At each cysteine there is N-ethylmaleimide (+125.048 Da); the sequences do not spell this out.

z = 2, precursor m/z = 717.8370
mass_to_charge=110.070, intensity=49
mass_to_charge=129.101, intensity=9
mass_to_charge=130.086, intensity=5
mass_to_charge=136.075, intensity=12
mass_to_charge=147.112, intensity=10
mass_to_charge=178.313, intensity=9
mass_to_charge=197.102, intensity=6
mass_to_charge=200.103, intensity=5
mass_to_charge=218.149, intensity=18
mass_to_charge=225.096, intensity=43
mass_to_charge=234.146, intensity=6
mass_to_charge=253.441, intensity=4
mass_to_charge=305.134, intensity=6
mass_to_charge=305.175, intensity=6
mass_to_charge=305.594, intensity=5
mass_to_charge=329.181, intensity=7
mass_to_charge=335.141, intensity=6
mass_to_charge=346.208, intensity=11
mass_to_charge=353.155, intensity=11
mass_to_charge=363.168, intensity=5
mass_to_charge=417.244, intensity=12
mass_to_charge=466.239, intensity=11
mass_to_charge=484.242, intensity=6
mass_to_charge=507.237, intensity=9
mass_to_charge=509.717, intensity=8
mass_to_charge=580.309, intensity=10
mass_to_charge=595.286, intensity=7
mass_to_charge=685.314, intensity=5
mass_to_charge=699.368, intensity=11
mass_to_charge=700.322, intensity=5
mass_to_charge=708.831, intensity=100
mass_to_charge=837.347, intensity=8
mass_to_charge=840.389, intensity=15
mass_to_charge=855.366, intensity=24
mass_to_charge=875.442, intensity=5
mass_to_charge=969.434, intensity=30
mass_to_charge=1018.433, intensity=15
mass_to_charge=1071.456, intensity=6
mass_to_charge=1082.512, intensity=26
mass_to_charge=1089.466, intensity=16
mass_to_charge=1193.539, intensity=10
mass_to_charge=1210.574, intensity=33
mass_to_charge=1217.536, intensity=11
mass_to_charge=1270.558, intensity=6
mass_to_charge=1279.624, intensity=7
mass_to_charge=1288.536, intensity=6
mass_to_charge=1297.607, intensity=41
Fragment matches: 147.11 = y1 +K, 218.15 = y2 +A, 346.21 = y3 +Q, 417.24 = y4 +A, 580.31 = y5 +Y, 840.39 = y7 +ME, 969.43 = y8 +E, 1082.51 = y9 +I, 1210.57 = y10 +Q, 1297.61 = y11 +S, 225.10 = b2 +HS, 353.16 = b3 +Q, 466.24 = b4 +I, 595.29 = b5 +E, 855.37 = b7 +ME, 1018.43 = b8 +Y, 509.72 = b8²⁺, 1089.47 = b9 +A, 1217.54 = b10 +Q, 129.10 = y1-H2O, 130.09 = y1-NH3, 329.18 = y3-NH3, 1193.54 = y10-NH3, 335.14 = b3-H2O, 837.35 = b7-H2O, 1071.46 = b9-H2O, 1270.56 = b11-H2O, 197.10 = a2, 708.83 = precursor-H2O²⁺, 200.10 = internal-AQ, 363.17 = internal-YAQ, 110.07 = imm. H, 136.08 = imm. Y
Top hit: HSQIEMEYAQAK
Match confidence: confident, 99%
Not ruled out: -
Formula: C61H95N17O21S | Theoretical neutral mass: 1433.6609 Da | Precursor mass error: -1.0 ppm | Bonds covered: 10 of 11 | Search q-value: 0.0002 | Precursor neutral mass: 1433.659 Da

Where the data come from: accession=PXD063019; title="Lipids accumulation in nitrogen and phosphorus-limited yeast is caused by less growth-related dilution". Organisms in this study: Yarrowia lipolytica and Rhodotorula toruloides. Recorded for this sample: strain: IFO0880; material: cells; method: label-free data-dependent acquisition, Orbitrap Fusion Lumos. The proteins were cleaved with trypsin. Method used for fragmentation: HCD.